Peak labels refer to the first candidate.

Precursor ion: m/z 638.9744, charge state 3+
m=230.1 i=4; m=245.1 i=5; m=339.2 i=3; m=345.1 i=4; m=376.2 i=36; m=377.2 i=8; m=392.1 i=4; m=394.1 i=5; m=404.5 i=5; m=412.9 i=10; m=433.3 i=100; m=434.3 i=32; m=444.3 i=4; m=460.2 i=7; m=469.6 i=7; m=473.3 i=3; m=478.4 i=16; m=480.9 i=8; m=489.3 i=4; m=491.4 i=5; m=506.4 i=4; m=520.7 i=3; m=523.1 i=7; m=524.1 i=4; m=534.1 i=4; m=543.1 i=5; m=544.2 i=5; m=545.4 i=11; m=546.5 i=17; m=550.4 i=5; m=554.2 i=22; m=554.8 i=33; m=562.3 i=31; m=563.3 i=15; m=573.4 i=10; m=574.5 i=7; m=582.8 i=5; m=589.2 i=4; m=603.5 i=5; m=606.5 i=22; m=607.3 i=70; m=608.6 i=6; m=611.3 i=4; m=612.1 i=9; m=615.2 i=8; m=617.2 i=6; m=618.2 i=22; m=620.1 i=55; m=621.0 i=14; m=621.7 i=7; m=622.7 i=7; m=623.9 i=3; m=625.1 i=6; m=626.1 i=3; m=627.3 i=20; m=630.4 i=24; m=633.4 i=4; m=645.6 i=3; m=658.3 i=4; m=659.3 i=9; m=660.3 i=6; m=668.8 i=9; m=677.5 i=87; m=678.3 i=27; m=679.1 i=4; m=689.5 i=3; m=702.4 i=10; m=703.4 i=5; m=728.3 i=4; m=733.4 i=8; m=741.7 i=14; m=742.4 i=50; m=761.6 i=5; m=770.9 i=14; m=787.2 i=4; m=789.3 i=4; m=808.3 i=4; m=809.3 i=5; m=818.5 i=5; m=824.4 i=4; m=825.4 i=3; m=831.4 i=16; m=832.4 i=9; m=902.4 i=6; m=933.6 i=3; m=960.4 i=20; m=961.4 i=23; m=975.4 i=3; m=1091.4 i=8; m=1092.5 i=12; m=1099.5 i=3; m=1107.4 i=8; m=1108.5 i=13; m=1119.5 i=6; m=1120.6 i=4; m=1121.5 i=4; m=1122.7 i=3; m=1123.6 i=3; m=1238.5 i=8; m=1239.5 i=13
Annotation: 376.2 -> y1; 377.2 -> y1 isotope; 433.3 -> y2; 434.3 -> y2 isotope; 444.3 -> b2; 478.4 -> y6^2; 480.9 -> b6^2; 545.4 -> b7-H2O^2 or a3; 554.2 -> b7^2; 562.3 -> y3; 563.3 -> y3 isotope; 573.4 -> b3; 607.3 -> y8^2; 620.1 -> b8^2; 659.3 -> y4-H2O; 677.5 -> b9^2; 702.4 -> b4; 703.4 -> b4 isotope; 741.7 -> b10^2; 808.3 -> y5; 831.4 -> b5; 832.4 -> b5 isotope; 960.4 -> b6; 1107.4 -> b7; 1238.5 -> b8
Assignment: [TMT6plex]-TLEEEEM[Oxidation]MDEGK[TMT6plex]
Confidence: moderate, 70%
Alternatives: [TMT6plex]-TLEEEEMM[Oxidation]DEGK[TMT6plex], very weak, 30%
The fragments leave the site open.
Source protein: Mesoderm induction early response protein 3 (MIER3, Q7Z3K6) | Protein's organism: Homo sapiens | Neutral mass: 1913.901 Da

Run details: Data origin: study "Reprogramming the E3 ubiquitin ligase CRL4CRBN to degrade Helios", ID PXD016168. Sample origin: Homo sapiens. Sample details: run type: fraction series; strain: Jurkat; material: cells; health: T-cell acute lymphoblastic leukemia cell line; time: 4 hours; tmt channels: vehicle (DMSO) x3, ALV1 1 µM, ALV2 1 µM; fraction: 1. Proteins were proteolysed with trypsin. Instrument and fragmentation method: Orbitrap Fusion Lumos, CID. MS2 resolution: low (0.5 m/z tolerance).